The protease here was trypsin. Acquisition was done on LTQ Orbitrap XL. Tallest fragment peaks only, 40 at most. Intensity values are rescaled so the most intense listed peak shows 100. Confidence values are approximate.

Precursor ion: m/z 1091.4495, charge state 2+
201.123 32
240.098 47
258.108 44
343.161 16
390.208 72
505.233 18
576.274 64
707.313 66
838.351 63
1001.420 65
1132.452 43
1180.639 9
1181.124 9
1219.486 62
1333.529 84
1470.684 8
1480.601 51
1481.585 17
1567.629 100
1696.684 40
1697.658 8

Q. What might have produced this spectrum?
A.
1. EVEQESFNSMYMMADSGAR [0.99]

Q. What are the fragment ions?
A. 201.123 a2 | 240.098 int(EQ-H2O) | 258.108 int(EQ) | 390.208 y4 | 505.233 y5 | 576.274 y6 | 707.313 y7 | 838.351 y8 | 1001.420 y9 | 1132.452 y10 | 1219.486 y11 | 1333.529 y12 | 1480.601 y13 | 1567.629 y14 | 1696.684 y15

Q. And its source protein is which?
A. DNA-directed RNA polymerase subunit beta' (rpoC, Q88QP1), residues 713 to 731.

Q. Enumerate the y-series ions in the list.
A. y4, y5, y6, y7, y8, y9, y10, y11, y12, y13, y14 and y15.

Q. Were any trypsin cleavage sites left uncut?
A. None.

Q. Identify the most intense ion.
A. The ion y14 gives the peak at m/z 1567.629; it corresponds to the last 14 residues (SFNSMYMMADSGAR), charge 1+.